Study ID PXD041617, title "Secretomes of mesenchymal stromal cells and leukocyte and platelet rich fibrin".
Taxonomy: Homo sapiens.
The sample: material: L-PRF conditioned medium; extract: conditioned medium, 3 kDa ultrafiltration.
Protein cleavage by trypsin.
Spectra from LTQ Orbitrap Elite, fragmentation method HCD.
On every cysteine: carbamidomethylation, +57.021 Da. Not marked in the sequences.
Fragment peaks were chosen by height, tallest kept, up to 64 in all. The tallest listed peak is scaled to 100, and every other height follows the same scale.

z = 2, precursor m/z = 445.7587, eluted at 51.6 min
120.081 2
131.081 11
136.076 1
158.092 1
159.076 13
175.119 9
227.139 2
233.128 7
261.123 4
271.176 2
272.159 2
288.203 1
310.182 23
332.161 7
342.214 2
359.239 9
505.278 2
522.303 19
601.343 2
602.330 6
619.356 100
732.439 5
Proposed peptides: {"SAIPYALR": "near certain"}
Modified residues: none
Chemical formula: C41H67N11O11
Calculated mass: 889.5022 Da
Intensity explained: 97%
Bonds covered: 6 of 7
Protein's organism: Homo sapiens
Order not fixed by the main ion series: S1-A2
Assigned peaks: 131.08 a2, 136.08 imm(Y), 158.09 y1-NH3, 159.08 b2, 175.12 y1, 233.13 int(PY-CO), 261.12 int(PY), 271.18 y2-NH3, 272.16 b3, 288.20 y2, 310.18 y5^2, 332.16 int(PYA), 342.21 y3-NH3, 359.24 y3, 505.28 y4-NH3, 522.30 y4, 602.33 y5-NH3, 619.36 y5, 732.44 y6